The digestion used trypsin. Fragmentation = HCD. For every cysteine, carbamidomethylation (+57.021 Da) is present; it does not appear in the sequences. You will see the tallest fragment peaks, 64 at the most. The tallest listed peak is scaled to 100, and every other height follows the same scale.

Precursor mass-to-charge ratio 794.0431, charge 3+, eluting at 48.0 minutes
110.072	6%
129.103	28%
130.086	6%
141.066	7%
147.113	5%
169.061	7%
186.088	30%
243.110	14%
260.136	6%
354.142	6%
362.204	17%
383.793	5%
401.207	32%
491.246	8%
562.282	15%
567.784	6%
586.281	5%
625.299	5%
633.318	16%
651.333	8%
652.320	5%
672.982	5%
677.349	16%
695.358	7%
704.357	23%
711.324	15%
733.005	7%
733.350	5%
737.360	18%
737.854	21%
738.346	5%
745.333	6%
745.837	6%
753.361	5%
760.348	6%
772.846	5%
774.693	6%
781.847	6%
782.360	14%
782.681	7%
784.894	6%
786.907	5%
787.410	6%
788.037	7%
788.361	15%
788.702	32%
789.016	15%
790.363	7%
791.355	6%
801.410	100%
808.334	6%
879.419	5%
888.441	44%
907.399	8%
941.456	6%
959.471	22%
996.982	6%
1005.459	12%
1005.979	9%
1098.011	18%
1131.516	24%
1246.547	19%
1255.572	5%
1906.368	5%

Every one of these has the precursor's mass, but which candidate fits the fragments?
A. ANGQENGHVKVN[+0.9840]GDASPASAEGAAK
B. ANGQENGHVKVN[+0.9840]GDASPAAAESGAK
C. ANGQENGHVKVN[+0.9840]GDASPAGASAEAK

B

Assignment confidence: 99%
Matched peaks: 110.072 Imm-H; 129.103 y1-H2O; 130.086 y1-NH3; 147.113 y1; 169.061 b2-NH3; 186.088 b2; 243.110 b3; 354.142 b4-NH3; 362.204 y4; 401.207 y9 2+; 491.246 y5; 562.282 y6; 567.784 b11 2+; 625.299 b12 2+; 633.318 y7; 704.357 y8; 711.324 b14 2+; 737.360 y16 2+; 781.847 b16-NH3 2+; 786.907 y17 2+; 787.410 y17 2+ iso1; 788.037 precursor-H2O 3+; 788.361 precursor-NH3 3+; 788.702 precursor-NH3 3+ iso1; 790.363 b16 2+; 801.410 y9; 808.334 b8; 888.441 y10; 907.399 b9; 941.456 y11-H2O; 959.471 y11; 1098.011 y23 2+; 1131.516 y13; 1246.547 y14